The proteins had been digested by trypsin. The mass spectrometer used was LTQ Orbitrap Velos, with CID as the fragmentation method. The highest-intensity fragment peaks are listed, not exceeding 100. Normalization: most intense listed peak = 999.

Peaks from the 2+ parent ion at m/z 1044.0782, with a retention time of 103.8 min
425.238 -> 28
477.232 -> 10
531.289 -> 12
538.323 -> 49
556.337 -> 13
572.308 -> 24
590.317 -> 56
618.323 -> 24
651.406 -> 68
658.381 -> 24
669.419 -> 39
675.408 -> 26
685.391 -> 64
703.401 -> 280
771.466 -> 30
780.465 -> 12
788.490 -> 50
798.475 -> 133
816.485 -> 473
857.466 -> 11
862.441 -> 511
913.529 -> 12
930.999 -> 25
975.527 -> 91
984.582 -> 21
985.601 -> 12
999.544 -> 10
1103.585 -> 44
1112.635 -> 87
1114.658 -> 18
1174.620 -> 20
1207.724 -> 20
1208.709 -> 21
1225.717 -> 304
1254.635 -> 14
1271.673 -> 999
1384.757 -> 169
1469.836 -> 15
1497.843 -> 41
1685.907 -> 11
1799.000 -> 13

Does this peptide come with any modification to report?
No, there is none to report.

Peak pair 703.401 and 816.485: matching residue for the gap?
Spacing 113.084 -> leucine or isoleucine (L/I), residue mass 113.084.

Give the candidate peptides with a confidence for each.
1) ILFSEILPAQIPFSEINR [high, 99%]

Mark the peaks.
477.232 = LFSE internal, 531.289 = y4+, 572.308 = b5-H2O+, 590.317 = b5+, 618.323 = y5+, 675.408 = a6+, 685.391 = b6-H2O+, 703.401 = b6+, 788.490 = a7+, 798.475 = b7-H2O+, 816.485 = b7+, 857.466 = y15++, 862.441 = y7+, 930.999 = y16++, 975.527 = y8+, 984.582 = b9+, 1103.585 = y9+, 1112.635 = b10+, 1174.620 = y10+, 1225.717 = b11+, 1254.635 = y11-NH3+, 1271.673 = y11+, 1384.757 = y12+, 1469.836 = b13+, 1497.843 = y13+, 1685.907 = b15+, 1799.000 = b16+